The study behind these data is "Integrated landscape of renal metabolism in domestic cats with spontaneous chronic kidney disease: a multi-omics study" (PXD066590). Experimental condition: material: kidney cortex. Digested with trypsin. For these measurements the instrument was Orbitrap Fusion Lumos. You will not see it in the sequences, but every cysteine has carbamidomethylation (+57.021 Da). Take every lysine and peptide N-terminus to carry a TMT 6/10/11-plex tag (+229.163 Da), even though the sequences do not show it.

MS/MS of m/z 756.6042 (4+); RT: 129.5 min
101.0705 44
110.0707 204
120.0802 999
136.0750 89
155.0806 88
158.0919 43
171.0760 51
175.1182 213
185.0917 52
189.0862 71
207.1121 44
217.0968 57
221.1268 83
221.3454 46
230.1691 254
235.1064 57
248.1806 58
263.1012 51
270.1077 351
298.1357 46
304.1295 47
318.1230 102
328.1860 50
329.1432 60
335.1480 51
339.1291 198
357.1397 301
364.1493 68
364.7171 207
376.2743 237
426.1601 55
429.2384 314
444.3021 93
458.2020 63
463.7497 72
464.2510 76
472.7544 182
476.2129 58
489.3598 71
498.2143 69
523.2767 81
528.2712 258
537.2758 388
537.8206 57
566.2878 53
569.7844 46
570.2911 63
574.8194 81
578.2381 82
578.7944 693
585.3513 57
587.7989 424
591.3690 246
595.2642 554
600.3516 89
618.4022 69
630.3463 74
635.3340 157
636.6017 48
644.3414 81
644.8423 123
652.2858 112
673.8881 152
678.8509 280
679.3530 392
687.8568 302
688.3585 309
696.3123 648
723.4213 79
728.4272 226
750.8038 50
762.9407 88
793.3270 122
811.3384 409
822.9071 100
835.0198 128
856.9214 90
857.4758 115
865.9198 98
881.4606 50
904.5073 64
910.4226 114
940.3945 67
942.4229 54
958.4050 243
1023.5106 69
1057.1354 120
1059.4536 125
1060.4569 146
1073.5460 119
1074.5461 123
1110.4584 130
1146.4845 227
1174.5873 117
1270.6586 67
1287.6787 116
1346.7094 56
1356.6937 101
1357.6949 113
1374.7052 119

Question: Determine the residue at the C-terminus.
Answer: Arginine, written R.

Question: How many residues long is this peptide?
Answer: Residues: 24.

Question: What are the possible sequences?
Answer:
1) ITFHESETLSPGDSFSTFDTPYCR (99%)

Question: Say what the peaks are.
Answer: 110.0707: Imm-H; 120.0802: Imm-F; 136.0750: Imm-Y; 155.0806: internal-PG; 158.0919: y(1)-NH3; 171.0760: internal-ST-H2O; 175.1182: y(1); 185.0917: internal-SP; 189.0862: internal-ST; 207.1121: internal-SF-CO; 217.0968: internal-SF-H2O; 230.1691: tag ion; 235.1064: internal-SF; 263.1012: internal-FD; 270.1077: internal-PGD; 298.1357: y(4)²⁺; 318.1230: y(2)-NH3; 335.1480: y(2); 357.1397: internal-SPGD; 364.1493: internal-TFD; 364.7171: b(4)²⁺; 429.2384: b(5)²⁺; 444.3021: b(2); 463.7497: b(6)-H2O²⁺; 464.2510: b(6)-H2O²⁺ M+1; 472.7544: b(6)²⁺; 498.2143: y(3); 528.2712: b(7)-H2O²⁺; 537.2758: b(7)²⁺; 578.2381: y(4)-NH3; 578.7944: b(8)-H2O²⁺; 587.7989: b(8)²⁺; 591.3690: b(3); 595.2642: y(4); 635.3340: b(9)-H2O²⁺; 644.3414: b(9)²⁺; 644.8423: b(9)²⁺ M+1; 678.8509: b(10)-H2O²⁺; 679.3530: b(10)-H2O²⁺ M+1; 687.8568: b(10)²⁺; 688.3585: b(10)²⁺ M+1; 696.3123: y(5); 728.4272: b(4); 793.3270: y(6)-H2O; 811.3384: y(6); 856.9214: b(14)-H2O²⁺; 857.4758: b(5); 865.9198: b(14)²⁺; 940.3945: y(7)-H2O; 958.4050: y(7); 1059.4536: y(8); 1060.4569: y(8) M+1; 1073.5460: b(7); 1074.5461: b(7) M+1; 1146.4845: y(9); 1174.5873: b(8); 1287.6787: b(9); 1346.7094: a(10); 1356.6937: b(10)-H2O; 1357.6949: b(10)-H2O M+1; 1374.7052: b(10)

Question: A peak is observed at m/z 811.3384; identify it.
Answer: m/z 811.3384 corresponds to y(6), i.e. the last 6 residues (DTPYCR), charge 1+.

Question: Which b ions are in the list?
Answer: b2, b3, b4, b5, b6, b7, b8, b9, b10 and b14.

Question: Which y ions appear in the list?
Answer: y1, y2, y3, y4, y5, y6, y7, y8 and y9.

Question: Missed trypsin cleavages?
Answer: Missed sites: 0.